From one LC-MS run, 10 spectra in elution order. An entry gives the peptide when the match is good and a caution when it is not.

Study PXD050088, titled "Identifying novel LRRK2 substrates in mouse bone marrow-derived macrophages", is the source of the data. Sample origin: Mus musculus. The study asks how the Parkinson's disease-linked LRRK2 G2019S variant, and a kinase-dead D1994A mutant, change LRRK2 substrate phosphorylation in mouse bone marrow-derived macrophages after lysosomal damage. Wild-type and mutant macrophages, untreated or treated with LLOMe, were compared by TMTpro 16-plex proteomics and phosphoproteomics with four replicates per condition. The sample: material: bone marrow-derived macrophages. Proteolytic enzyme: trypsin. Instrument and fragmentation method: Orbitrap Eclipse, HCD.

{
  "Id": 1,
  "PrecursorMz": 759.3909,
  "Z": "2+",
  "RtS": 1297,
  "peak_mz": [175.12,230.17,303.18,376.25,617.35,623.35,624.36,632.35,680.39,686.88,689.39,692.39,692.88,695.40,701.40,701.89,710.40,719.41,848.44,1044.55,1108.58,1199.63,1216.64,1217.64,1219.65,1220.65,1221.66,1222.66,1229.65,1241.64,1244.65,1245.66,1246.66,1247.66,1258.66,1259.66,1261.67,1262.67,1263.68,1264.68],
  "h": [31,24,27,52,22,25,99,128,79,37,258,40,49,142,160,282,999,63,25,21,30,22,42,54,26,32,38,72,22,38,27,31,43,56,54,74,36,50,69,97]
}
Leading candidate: (tmtpro)-ATSQSS(ph)IRQR [0.50]; alternatively (tmtpro)-ATSQS(ph)SIRQR [0.50]
The doubt is over which residue is modified.
Ions assigned, assuming the first: {"710.40": "p-98^2", "376.25": "b1", "692.39": "b4", "175.12": "y1", "303.18": "y2", "623.35": "b9-98^2", "848.44": "b6-98", "1044.55": "y9-98"}

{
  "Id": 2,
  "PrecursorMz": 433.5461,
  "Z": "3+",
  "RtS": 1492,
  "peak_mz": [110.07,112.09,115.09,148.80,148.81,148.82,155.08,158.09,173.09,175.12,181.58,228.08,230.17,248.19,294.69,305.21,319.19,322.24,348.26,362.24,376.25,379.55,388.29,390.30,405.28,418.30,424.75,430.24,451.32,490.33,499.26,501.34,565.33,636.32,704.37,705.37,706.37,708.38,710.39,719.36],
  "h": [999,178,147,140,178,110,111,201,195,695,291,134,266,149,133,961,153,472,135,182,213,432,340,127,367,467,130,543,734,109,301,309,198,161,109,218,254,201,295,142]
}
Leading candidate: (tmtpro)-LM(ox)HS(ph)PTGR [0.80]
Ions assigned: {"110.07": "imm(H)", "305.21": "whole tag", "175.12": "y1", "430.24": "y4", "418.30": "b1", "501.34": "b2-64", "499.26": "y5-98", "158.09": "y1-17", "565.33": "b2", "112.09": "imm(R-17)", "636.32": "y6-98", "390.30": "a1"}

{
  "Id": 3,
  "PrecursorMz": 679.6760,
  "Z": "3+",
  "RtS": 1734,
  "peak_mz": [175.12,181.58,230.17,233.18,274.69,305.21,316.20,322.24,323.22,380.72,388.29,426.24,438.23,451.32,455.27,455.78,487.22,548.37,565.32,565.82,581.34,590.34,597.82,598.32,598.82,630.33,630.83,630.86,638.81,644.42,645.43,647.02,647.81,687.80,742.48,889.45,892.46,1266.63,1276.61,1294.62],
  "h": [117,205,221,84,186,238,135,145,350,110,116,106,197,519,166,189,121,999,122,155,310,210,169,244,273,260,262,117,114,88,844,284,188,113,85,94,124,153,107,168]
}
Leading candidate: (tmtpro)-RTS(ph)EDTSSGSPPK(tmtpro) [0.75]; alternatively (tmtpro)-RT(ph)SEDTSSGSPPK(tmtpro) [0.20]
The doubt is over which residue is modified.
Ions assigned, assuming the first: {"548.37": "y2", "645.43": "y3", "451.32": "y1", "323.22": "y3^2", "647.02": "p-98^3", "305.21": "whole tag", "438.23": "b5-98^2", "647.81": "b10-98^2", "274.69": "y2^2", "1294.62": "b10-98", "316.20": "b3-98^2", "487.22": "b5^2", "687.80": "b10-18^2", "380.72": "b4-98^2"}

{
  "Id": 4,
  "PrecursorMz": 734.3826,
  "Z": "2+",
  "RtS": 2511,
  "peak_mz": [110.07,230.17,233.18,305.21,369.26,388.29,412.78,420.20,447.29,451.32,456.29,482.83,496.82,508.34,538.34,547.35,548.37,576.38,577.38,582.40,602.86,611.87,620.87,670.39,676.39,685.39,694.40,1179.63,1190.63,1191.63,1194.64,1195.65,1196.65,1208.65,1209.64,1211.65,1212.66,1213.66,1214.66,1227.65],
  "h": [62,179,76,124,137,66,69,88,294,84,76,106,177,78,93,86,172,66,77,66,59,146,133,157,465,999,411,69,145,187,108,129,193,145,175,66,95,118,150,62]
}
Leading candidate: no reliable match

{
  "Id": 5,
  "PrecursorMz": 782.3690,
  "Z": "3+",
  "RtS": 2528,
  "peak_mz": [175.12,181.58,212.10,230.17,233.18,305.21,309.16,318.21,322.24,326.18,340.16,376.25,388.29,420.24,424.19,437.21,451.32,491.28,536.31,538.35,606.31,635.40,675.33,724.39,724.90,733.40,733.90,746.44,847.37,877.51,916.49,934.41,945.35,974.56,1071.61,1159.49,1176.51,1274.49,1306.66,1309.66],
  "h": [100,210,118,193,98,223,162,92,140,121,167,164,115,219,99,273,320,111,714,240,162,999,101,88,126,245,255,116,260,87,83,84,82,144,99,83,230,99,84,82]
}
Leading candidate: (tmtpro)-DADS(ph)GDSQNPPNQPSK(tmtpro) [0.99]
Ions assigned: {"635.40": "y3", "536.31": "y7^2", "451.32": "y1", "437.21": "int(QNPP)", "847.37": "b6-98", "538.35": "y2", "1176.51": "b9-98", "305.21": "whole tag", "420.24": "b1", "340.16": "int(QNP)", "309.16": "int(NPP)", "606.31": "b3", "974.56": "y6", "212.10": "int(NP)", "746.44": "y4-17", "491.28": "b2", "675.33": "b4-98", "1071.61": "y7", "1274.49": "b9", "318.21": "y3^2", "877.51": "y5", "934.41": "b7-98", "945.35": "b6"}

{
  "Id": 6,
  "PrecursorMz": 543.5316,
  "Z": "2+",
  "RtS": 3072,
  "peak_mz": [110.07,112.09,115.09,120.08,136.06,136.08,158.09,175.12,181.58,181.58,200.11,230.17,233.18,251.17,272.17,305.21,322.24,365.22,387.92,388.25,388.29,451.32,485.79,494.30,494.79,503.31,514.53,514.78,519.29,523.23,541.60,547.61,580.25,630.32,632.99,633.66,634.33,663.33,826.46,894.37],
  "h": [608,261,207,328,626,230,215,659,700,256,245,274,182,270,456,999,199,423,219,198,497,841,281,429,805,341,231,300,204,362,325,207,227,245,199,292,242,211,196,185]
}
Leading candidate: unidentified

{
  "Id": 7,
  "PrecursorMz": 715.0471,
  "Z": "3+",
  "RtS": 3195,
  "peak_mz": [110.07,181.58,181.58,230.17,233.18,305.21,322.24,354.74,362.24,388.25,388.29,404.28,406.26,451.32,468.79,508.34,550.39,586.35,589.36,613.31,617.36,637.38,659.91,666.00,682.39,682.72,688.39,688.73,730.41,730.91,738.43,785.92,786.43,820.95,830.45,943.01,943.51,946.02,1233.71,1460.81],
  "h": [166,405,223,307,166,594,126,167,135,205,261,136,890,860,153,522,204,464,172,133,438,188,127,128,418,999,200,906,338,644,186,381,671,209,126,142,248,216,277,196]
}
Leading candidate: (tmtpro)-TPT(ph)PEPAEVETRK(tmtpro) [0.98]
Ions assigned: {"682.72": "p-98^3+i", "406.26": "b1", "451.32": "y1", "305.21": "whole tag", "586.35": "b3-98", "617.36": "y8^2", "682.39": "p-98^3", "730.41": "y10^2", "1233.71": "y8", "354.74": "y3^2", "468.79": "y5^2"}

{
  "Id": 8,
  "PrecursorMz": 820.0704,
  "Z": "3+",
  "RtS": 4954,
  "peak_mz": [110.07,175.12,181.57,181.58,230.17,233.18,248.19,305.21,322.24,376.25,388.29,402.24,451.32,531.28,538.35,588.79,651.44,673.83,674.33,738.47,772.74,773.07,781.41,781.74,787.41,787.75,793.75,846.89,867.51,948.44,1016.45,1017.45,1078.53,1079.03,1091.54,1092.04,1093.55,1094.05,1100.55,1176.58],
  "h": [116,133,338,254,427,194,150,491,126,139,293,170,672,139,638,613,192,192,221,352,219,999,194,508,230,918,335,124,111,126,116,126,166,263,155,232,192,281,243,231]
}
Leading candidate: (tmtpro)-GLGRDEEDTS(ph)FESLSK(tmtpro) [0.75]; alternatively (tmtpro)-GLGRDEEDT(ph)SFESLSK(tmtpro) [0.25]
The doubt is over which residue is modified.
Ions assigned, assuming the first: {"451.32": "y1", "538.35": "y2", "588.79": "b8^2", "305.21": "whole tag", "738.47": "y4", "1176.58": "b8", "787.41": "p-98^3", "674.33": "b10-98^2+i", "673.83": "b10-98^2", "651.44": "y3", "402.24": "b5^2", "531.28": "b7^2", "867.51": "y5"}

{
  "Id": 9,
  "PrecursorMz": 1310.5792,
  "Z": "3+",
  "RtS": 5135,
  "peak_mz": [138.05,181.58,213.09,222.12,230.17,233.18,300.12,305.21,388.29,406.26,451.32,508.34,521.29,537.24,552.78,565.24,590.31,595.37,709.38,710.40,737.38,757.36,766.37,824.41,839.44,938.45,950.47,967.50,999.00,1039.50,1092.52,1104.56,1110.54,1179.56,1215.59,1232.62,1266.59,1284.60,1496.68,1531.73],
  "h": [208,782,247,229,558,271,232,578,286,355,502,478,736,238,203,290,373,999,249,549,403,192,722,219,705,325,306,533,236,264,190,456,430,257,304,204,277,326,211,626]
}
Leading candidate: (tmtpro)-TDS(ph)FSNTASSPDATS(ph)PTGPLPSDQHQEDSGK(tmtpro) [0.60]; alternatively (tmtpro)-TDSFS(ph)NTASSPDATS(ph)PTGPLPSDQHQEDSGK(tmtpro) [0.15]; alternatively (tmtpro)-TDS(ph)FSNTASSPDAT(ph)SPTGPLPSDQHQEDSGK(tmtpro) [0.05]
The doubt is over which residue is modified.
Ions assigned, assuming the first: {"595.37": "y3", "521.29": "b2", "766.37": "y11^2", "839.44": "y5", "1531.73": "y11", "305.21": "whole tag", "710.40": "y4", "967.50": "y6", "451.32": "y1", "508.34": "y2", "1104.56": "y7", "1110.54": "b8-98", "737.38": "b4-98", "590.31": "b3-98", "406.26": "b1", "1284.60": "b10-98", "938.45": "b6-98", "950.47": "y15^2", "1215.59": "y8-17", "565.24": "int(PSDQH)", "1039.50": "b7-98", "213.09": "int(PD)", "999.00": "y16^2", "300.12": "int(SPD)", "824.41": "b5-98", "1496.68": "b12-98", "1232.62": "y8", "552.78": "y7^2", "757.36": "y11-18^2"}

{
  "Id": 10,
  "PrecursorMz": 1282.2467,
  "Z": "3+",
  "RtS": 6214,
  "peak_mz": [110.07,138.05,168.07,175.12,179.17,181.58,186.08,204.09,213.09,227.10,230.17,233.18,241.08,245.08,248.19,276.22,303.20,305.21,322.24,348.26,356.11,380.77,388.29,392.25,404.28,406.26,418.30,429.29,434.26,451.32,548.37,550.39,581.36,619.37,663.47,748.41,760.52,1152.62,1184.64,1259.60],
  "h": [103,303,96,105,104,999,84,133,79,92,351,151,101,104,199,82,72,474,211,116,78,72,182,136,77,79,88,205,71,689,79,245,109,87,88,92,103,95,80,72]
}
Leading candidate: not identified